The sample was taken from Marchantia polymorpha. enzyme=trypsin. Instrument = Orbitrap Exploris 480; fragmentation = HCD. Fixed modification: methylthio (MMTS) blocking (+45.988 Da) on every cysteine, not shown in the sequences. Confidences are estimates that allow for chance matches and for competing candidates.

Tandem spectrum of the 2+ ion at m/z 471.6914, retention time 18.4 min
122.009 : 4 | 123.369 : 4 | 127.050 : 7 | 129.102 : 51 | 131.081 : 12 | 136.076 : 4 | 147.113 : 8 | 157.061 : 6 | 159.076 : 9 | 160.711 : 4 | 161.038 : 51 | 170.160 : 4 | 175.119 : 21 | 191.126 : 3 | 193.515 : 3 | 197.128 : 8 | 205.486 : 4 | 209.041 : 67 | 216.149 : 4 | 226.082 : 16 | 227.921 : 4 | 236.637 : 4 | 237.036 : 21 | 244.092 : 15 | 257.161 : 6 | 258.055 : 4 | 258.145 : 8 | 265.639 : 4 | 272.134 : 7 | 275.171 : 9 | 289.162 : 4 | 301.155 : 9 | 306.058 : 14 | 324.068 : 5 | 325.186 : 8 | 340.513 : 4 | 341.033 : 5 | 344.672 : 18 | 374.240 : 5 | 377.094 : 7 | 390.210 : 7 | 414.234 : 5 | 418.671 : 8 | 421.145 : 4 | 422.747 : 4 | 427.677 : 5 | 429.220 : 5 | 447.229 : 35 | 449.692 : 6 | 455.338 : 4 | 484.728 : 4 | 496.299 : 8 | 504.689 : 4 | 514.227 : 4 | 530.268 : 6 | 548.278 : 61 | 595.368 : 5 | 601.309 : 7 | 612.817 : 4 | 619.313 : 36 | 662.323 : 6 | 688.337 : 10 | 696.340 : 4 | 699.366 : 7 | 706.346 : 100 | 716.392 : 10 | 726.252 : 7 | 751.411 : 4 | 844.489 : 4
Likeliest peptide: SCSATGTNR [0.99]
Modifications: only the fixed ones; Formula: C33H59N13O15S2; Calculated mass: 941.3695 Da; Mass error: -1.3 ppm; Bonds covered: 7 of 8; Protein: Protease 1 (P15636); Protein's organism: Achromobacter lyticus; Neutral mass: 941.368 Da; Termini: one end was not made by the enzyme; Residues whose order the peaks leave open: S1-C2
Explained peaks: 175.119 [y_1+] | 289.162 [y_2+] | 390.210 [y_3+] | 447.229 [y_4+] | 548.278 [y_5+] | 619.313 [y_6+] | 706.346 [y_7+] | 237.036 [b_2+] | 324.068 [b_3+] | 272.134 [y_2-NH3+] | 429.220 [y_4-H2O+] | 530.268 [y_5-H2O+] | 265.639 [y_5-H2O++] | 601.309 [y_6-H2O+] | 301.155 [y_6-H2O++] | 688.337 [y_7-H2O+] | 344.672 [y_7-H2O++] | 306.058 [b_3-H2O+] | 377.094 [b_4-H2O+] | 209.041 [a_2+] | 131.081 [internal SA-CO] | 159.076 [internal SA]